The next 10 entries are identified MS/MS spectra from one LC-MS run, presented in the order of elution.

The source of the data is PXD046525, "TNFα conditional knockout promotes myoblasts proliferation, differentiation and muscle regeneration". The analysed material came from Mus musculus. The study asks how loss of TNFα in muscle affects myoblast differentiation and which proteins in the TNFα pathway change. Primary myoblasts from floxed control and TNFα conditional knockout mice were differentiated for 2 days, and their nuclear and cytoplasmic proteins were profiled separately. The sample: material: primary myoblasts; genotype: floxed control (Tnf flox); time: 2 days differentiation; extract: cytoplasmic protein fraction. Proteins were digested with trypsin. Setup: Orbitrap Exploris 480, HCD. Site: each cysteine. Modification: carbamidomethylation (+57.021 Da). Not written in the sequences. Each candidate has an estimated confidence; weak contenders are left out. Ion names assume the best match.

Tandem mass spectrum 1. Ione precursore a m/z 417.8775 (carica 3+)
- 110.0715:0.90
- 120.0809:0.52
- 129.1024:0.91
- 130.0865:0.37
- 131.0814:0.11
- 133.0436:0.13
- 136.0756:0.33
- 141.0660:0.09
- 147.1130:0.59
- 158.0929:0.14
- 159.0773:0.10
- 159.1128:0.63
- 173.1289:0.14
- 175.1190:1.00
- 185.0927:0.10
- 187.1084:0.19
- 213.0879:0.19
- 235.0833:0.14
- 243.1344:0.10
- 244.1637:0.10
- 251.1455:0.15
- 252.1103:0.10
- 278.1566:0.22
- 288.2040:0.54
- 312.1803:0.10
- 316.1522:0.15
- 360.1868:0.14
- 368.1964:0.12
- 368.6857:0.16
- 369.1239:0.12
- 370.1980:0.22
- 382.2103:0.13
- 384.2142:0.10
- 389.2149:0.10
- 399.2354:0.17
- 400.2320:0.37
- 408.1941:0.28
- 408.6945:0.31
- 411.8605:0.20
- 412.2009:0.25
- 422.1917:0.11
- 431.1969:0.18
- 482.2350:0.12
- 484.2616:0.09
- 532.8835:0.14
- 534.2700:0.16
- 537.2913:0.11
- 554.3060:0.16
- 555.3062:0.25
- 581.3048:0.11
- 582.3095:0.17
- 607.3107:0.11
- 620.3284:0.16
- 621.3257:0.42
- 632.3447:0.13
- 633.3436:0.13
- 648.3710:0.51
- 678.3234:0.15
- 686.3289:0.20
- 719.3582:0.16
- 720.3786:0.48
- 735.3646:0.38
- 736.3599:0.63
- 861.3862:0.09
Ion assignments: 110.0715 (H immonium), 129.1024 (y1-H2O+), 130.0865 (y1-NH3+), 147.1130 (y1+), 251.1455 (b2+), 278.1566 (y2+), 316.1522 (b5++), 370.1980 (b3-H2O+), 412.2009 (p-NH3+++), 422.1917 (b7-H2O++), 431.1969 (b7++), 621.3257 (y5+), 735.3646 (y6+), 861.3862 (b7+)
Candidate peptides:
- HLHENTELMK, 0.99
Calculated monoisotopic mass: 1250.6078 Da
Neutral mass: 1250.611 Da

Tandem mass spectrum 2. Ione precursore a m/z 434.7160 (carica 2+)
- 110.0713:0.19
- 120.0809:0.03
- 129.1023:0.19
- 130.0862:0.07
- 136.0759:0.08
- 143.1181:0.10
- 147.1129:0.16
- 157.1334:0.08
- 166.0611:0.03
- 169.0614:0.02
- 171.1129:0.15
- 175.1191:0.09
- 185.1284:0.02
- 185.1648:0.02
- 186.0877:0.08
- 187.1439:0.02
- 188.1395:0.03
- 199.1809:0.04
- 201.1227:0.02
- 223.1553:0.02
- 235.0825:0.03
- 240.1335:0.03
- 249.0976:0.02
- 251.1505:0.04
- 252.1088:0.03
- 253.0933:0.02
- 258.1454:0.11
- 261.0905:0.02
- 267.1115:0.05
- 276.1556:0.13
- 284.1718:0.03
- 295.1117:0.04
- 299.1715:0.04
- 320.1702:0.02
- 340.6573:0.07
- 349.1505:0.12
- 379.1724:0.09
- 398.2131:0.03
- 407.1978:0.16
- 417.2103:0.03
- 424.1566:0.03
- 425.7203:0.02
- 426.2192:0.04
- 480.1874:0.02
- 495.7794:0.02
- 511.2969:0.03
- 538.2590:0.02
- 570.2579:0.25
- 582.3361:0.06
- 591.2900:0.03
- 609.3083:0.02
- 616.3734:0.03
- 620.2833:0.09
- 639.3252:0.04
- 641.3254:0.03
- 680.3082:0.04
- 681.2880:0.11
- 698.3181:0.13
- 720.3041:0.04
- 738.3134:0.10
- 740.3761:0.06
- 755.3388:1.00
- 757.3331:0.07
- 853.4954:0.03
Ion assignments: 129.1023 (y1-H2O+), 130.0862 (y1-NH3+), 136.0759 (Y immonium), 143.1181 (a2+), 147.1129 (y1+), 171.1129 (b2+), 186.0877 (int. GQ), 261.0905 (int. EM), 295.1117 (int. MY), 299.1715 (b3+), 340.6573 (y5-H2O++), 424.1566 (int. EMY), 570.2579 (y4+), 680.3082 (y5-H2O+), 681.2880 (y5-NH3+), 698.3181 (y5+), 738.3134 (y6-NH3+), 755.3388 (y6+)
Candidate peptides:
- LGQEMYK, 0.90
Calculated monoisotopic mass: 867.4160 Da
Neutral mass: 867.417 Da
Further peaks fit a co-eluting peptide: ALEHSALAINHK (3+, m/z 435.24): 185.1284 (b2+), 284.1718 (y2+), 398.2131 (y3+), 511.2969 (y4+), 538.2590 (b5+), 582.3361 (y5+), 853.4954 (y8+)

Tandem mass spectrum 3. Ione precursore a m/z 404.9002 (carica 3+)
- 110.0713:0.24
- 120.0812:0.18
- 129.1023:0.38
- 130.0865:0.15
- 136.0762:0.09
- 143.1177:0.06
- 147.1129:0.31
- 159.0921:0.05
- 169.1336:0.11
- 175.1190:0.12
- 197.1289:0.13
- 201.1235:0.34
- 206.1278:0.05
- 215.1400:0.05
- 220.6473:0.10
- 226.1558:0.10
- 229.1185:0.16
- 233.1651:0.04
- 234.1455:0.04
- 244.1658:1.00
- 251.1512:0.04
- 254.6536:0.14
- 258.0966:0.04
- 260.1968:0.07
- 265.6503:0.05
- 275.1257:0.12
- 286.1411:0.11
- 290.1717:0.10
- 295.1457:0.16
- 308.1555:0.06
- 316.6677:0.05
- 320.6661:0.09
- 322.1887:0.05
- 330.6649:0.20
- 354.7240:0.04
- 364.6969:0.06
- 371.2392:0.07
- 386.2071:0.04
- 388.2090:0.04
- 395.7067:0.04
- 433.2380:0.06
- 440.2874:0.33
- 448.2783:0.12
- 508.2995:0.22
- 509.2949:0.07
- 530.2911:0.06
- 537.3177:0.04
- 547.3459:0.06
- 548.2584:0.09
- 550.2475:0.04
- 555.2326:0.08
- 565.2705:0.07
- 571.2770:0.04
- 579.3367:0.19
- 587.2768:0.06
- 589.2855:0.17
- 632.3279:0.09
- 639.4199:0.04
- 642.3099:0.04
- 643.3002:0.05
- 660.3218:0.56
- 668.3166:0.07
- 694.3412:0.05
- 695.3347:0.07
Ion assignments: 110.0713 (H immonium), 129.1023 (y1-H2O+), 130.0865 (y1-NH3+), 147.1129 (y1+), 169.1336 (int. PV-CO), 197.1289 (int. PV), 201.1235 (int. IS), 220.6473 (y4++), 226.1558 (y2-H2O+), 229.1185 (b4-H2O++), 244.1658 (y2+), 251.1512 (int. HI), 275.1257 (b2+), 286.1411 (b5-H2O++), 295.1457 (b5++), 330.6649 (b6++), 386.2071 (int. ISNA), 388.2090 (b3+), 440.2874 (y4+), 571.2770 (b5-H2O+), 589.2855 (b5+), 632.3279 (a6+), 642.3099 (b6-H2O+), 643.3002 (b6-NH3+), 660.3218 (b6+)
Candidate peptides:
- HHISNAIPVPK, 0.99
Calculated monoisotopic mass: 1211.6775 Da
Neutral mass: 1211.679 Da

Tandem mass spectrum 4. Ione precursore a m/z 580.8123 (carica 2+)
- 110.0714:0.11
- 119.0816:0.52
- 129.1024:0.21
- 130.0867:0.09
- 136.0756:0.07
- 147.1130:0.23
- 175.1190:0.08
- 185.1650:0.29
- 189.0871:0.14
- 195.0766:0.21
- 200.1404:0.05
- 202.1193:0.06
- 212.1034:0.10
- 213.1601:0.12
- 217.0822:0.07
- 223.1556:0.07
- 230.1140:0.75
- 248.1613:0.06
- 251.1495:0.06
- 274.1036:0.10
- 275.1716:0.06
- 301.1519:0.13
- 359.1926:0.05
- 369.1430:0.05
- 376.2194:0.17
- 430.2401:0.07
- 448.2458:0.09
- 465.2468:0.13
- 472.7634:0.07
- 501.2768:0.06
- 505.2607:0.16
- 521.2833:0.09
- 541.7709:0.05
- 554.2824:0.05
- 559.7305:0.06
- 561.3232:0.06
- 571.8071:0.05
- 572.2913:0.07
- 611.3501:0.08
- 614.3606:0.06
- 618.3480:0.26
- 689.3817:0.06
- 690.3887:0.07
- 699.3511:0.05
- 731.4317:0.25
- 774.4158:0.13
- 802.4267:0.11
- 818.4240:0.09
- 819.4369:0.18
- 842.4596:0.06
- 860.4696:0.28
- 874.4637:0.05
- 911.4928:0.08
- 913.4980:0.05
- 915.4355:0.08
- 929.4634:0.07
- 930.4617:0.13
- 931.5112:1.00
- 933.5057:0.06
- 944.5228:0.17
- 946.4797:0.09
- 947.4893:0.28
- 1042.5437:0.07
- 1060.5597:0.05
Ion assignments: 129.1024 (y1-H2O+), 130.0867 (y1-NH3+), 147.1130 (y1+), 202.1193 (a2+), 212.1034 (b2-H2O+), 230.1140 (b2+), 275.1716 (y2+), 301.1519 (b3+), 359.1926 (y3-NH3+), 376.2194 (y3+), 505.2607 (y4+), 521.2833 (y9-H2O++), 571.8071 (p-H2O++), 618.3480 (y5+), 731.4317 (y6+), 842.4596 (y7-H2O+), 860.4696 (y7+), 913.4980 (y8-H2O+), 931.5112 (y8+), 1042.5437 (y9-NH3+)
Candidate peptides:
- TQAEILETQK, 0.99
Calculated monoisotopic mass: 1159.6085 Da
Neutral mass: 1159.610 Da
Further peaks fit a co-eluting peptide: VLQEQIAETK (2+, m/z 579.82): 213.1601 (b2+), 248.1613 (y2+), 561.3232 (y5+), 689.3817 (y6+), 818.4240 (y7+), 946.4797 (y8+)

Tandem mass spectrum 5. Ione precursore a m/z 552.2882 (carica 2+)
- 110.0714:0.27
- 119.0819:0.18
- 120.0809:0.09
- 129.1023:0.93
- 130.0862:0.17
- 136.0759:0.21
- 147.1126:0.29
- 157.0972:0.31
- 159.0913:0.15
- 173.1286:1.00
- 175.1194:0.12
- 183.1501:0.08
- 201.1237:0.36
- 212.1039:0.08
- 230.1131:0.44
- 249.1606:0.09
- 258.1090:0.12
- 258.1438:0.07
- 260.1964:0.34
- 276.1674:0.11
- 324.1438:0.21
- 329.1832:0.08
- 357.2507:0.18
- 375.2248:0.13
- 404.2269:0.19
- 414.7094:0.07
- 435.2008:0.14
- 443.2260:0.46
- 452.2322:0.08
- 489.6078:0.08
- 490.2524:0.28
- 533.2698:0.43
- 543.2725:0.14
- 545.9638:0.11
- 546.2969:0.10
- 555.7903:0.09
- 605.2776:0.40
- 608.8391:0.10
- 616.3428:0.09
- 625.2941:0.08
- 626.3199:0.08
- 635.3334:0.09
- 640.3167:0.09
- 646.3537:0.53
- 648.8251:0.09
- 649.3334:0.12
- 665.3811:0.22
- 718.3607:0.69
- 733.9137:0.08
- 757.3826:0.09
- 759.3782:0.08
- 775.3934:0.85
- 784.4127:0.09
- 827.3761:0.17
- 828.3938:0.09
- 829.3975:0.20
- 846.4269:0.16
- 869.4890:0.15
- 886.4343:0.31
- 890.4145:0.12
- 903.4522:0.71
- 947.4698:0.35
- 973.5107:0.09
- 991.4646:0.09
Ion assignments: 173.1286 (a2+), 175.1194 (y1+), 201.1237 (b2+), 276.1674 (y2+), 329.1832 (b3+), 404.2269 (y3+), 443.2260 (y7-H2O++), 452.2322 (y7++), 533.2698 (y4+), 646.3537 (y5+), 757.3826 (y6-H2O+), 775.3934 (y6+), 886.4343 (y7-NH3+), 903.4522 (y7+)
Candidate peptides:
- SLQELEQTR, 0.99
Calculated monoisotopic mass: 1102.5619 Da
Neutral mass: 1102.562 Da

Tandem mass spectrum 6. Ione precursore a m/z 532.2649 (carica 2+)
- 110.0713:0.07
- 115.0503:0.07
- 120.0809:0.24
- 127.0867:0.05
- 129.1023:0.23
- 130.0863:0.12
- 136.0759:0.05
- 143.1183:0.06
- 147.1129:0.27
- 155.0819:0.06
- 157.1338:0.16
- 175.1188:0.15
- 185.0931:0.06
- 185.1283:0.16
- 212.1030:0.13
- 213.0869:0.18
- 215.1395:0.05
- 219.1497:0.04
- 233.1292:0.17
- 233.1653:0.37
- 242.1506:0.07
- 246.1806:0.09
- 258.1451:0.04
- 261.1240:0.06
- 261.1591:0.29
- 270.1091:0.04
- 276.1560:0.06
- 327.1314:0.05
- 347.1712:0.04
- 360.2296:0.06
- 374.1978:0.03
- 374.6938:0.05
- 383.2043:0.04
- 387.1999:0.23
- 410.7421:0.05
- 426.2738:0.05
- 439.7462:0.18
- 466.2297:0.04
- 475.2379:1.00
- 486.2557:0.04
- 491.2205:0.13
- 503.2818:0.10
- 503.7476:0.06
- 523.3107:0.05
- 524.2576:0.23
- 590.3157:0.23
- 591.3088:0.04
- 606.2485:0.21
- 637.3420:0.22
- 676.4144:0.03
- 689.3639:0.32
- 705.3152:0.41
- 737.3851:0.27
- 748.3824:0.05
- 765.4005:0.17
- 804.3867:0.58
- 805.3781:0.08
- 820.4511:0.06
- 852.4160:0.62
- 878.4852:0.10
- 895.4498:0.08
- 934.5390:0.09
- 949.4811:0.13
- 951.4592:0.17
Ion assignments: 115.0503 (b2+), 129.1023 (y1-H2O+), 130.0863 (y1-NH3+), 136.0759 (Y immonium), 147.1129 (y1+), 212.1030 (b3+), 246.1806 (y2+), 466.2297 (y7-H2O++), 475.2379 (y7++), 486.2557 (y4-NH3+), 503.2818 (y4+), 503.7476 (y8++), 689.3639 (y5+), 852.4160 (y6+), 949.4811 (y7+)
Candidate peptides:
- GGPYWQEVK, 0.99
Calculated monoisotopic mass: 1062.5134 Da
Neutral mass: 1062.515 Da
Further peaks fit a co-eluting peptide: LALQLHPDR (2+, m/z 531.81): 175.1188 (y1+), 185.1283 (b2+), 387.1999 (y3+), 426.2738 (b4+), 524.2576 (y4+), 637.3420 (y5+), 676.4144 (b6+), 765.4005 (y6+), 878.4852 (y7+)

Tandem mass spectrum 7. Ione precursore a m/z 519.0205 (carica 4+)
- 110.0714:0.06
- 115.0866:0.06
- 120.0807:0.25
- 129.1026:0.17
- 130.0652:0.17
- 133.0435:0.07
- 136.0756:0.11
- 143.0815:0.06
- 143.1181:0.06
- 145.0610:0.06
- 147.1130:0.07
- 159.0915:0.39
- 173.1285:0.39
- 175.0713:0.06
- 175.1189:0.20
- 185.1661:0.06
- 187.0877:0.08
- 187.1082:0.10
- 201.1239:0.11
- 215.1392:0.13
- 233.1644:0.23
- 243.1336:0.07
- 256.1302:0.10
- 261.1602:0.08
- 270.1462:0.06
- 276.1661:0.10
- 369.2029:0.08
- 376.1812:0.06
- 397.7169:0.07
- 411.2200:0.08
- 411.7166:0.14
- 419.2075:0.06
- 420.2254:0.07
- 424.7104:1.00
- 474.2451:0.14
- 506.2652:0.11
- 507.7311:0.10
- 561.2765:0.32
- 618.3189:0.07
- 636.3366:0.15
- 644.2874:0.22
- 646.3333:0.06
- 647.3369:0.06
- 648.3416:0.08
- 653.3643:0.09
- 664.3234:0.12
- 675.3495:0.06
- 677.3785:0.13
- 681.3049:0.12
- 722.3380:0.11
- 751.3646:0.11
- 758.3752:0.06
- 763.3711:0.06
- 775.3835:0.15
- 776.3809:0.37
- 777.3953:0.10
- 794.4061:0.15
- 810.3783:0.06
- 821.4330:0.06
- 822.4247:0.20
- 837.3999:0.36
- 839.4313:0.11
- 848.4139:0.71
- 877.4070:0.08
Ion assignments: 110.0714 (H immonium), 159.0915 (W immonium), 173.1285 (int. LS-CO), 175.0713 (int. SS), 175.1189 (y1+), 187.1082 (int. SV), 201.1239 (int. LS), 369.2029 (y3+), 376.1812 (y7++), 411.2200 (b7-H2O++), 411.7166 (b7-NH3++), 420.2254 (b7++), 424.7104 (y8++), 474.2451 (y9++), 506.2652 (y4+), 561.2765 (y11++), 636.3366 (b6-NH3+), 653.3643 (b6+), 664.3234 (y6+), 751.3646 (y7+), 821.4330 (b7-H2O+), 822.4247 (b7-NH3+), 839.4313 (b7+), 848.4139 (y8+)
Candidate peptides:
- QEKPVAWLSSVPSSAHGHR, 0.99
Calculated monoisotopic mass: 2072.0552 Da
Neutral mass: 2072.053 Da

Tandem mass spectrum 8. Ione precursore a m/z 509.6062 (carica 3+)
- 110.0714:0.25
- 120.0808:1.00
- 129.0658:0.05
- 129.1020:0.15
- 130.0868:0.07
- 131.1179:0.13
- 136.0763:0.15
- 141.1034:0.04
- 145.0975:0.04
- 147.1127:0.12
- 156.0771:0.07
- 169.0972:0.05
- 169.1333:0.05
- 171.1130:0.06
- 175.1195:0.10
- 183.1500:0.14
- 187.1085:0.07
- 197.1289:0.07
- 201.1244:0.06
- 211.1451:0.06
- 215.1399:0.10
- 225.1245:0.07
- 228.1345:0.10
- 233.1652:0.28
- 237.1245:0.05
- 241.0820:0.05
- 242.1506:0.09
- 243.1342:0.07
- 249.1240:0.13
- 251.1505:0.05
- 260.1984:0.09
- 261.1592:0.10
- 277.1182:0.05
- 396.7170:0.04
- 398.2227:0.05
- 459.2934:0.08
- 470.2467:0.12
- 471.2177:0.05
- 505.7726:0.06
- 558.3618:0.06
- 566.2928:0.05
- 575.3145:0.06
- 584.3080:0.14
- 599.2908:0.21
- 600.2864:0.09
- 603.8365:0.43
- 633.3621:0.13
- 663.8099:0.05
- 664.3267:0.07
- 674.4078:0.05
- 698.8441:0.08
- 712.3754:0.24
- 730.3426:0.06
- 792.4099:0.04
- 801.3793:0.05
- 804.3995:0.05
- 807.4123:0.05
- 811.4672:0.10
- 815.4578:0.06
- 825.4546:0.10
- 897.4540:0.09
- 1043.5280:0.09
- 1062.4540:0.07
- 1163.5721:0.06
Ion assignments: 110.0714 (H immonium), 175.1195 (y1+), 225.1245 (b2-NH3+), 242.1506 (b2+), 470.2467 (y4+), 599.2908 (y5+), 698.8441 (y12-NH3++), 712.3754 (y6+), 825.4546 (y7+), 1043.5280 (y9+)
Candidate peptides:
- LQLESMLLETGHR, 0.99
Calculated monoisotopic mass: 1525.7923 Da
Neutral mass: 1525.797 Da

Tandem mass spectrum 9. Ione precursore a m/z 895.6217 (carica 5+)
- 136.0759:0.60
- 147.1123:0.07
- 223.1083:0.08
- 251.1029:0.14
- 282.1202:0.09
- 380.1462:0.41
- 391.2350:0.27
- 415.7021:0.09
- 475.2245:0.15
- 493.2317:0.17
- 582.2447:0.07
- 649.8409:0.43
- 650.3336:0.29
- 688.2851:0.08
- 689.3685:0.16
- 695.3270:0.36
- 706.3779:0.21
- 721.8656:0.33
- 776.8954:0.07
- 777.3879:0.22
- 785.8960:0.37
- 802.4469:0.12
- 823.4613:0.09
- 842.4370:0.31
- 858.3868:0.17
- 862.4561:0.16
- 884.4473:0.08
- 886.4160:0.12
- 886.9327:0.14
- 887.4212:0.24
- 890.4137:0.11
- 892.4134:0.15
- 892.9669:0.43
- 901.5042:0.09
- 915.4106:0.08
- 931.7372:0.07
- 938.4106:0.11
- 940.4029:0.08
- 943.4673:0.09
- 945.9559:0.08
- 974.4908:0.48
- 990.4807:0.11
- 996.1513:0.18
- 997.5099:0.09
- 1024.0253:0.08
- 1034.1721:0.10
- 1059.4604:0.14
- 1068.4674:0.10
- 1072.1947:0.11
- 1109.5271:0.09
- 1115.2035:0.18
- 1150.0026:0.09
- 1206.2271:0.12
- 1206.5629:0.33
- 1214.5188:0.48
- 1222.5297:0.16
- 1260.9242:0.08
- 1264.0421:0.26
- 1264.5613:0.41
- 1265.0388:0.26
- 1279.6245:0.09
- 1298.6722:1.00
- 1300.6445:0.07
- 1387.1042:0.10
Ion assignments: 136.0759 (Y immonium), 147.1123 (y1+), 282.1202 (b3+), 391.2350 (y3+), 493.2317 (int. EVYT), 582.2447 (b5+), 688.2851 (b12++), 695.3270 (b6+), 721.8656 (y13++), 776.8954 (y14-H2O++), 777.3879 (y14-NH3++), 785.8960 (y14++), 842.4370 (y15++), 858.3868 (b7+), 862.4561 (y7+), 884.4473 (y16-NH3++), 887.4212 (a8+), 892.9669 (y16++), 915.4106 (b8+), 938.4106 (b16++), 974.4908 (y17++), 996.1513 (y25+++), 1024.0253 (y18++), 1059.4604 (b18-H2O++), 1068.4674 (b18++), 1072.1947 (y27+++), 1115.2035 (y28+++), 1150.0026 (b19++), 1206.2271 (y31+++), 1206.5629 (y31+++ M+1), 1214.5188 (b20++), 1264.0421 (b21++), 1387.1042 (b23-H2O++)
Candidate peptides:
- SGHWNIYGSEEDLCARPYYEVYTIQGNSHGKPCTIPFK, 0.99
Calculated monoisotopic mass: 4473.0583 Da
Neutral mass: 4473.072 Da

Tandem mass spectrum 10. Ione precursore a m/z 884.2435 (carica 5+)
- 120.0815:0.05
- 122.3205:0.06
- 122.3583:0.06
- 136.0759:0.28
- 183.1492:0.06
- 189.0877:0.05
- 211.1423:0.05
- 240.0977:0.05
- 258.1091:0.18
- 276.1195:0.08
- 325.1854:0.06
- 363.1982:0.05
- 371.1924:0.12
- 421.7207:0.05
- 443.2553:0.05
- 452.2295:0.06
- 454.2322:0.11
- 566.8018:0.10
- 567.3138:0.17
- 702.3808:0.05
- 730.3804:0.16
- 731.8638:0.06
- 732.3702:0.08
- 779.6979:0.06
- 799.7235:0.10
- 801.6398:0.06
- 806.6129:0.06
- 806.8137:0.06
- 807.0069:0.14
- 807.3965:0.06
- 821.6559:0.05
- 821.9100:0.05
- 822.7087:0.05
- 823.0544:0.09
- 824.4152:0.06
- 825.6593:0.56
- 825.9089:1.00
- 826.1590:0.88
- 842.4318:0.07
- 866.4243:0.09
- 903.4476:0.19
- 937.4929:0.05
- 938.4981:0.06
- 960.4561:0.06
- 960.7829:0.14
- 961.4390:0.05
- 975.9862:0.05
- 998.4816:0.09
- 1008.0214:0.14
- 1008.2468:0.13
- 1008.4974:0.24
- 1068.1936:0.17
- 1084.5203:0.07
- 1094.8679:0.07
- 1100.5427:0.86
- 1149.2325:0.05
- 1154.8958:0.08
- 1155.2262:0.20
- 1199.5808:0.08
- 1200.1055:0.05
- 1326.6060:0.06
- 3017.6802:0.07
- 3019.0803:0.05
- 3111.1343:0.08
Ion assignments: 136.0759 (Y immonium), 189.0877 (b2+), 258.1091 (b3-H2O+), 276.1195 (b3+), 325.1854 (int. PLN), 363.1982 (y3+), 371.1924 (b4-H2O+), 452.2295 (y8++), 454.2322 (int. PLNE), 566.8018 (y10++), 567.3138 (int. PLNEL), 730.3804 (int. PLNELY), 731.8638 (y14++), 732.3702 (y14++ M+1), 779.6979 (y22+++), 822.7087 (y23+++), 824.4152 (b8-H2O+), 842.4318 (b8+), 903.4476 (y8+), 937.4929 (b9-H2O+), 938.4981 (b9-NH3+), 960.4561 (y26+++), 960.7829 (y26+++ M+1), 1068.1936 (y29+++), 1100.5427 (y30+++), 1154.8958 (y31+++), 1155.2262 (y31+++ M+1), 1326.6060 (y24++)
Candidate peptides:
- TSSIPLNELYPPLINLWEADSDKDKDGSADTKPTQVDTSR, 0.90
Calculated monoisotopic mass: 4416.1609 Da
Neutral mass: 4416.181 Da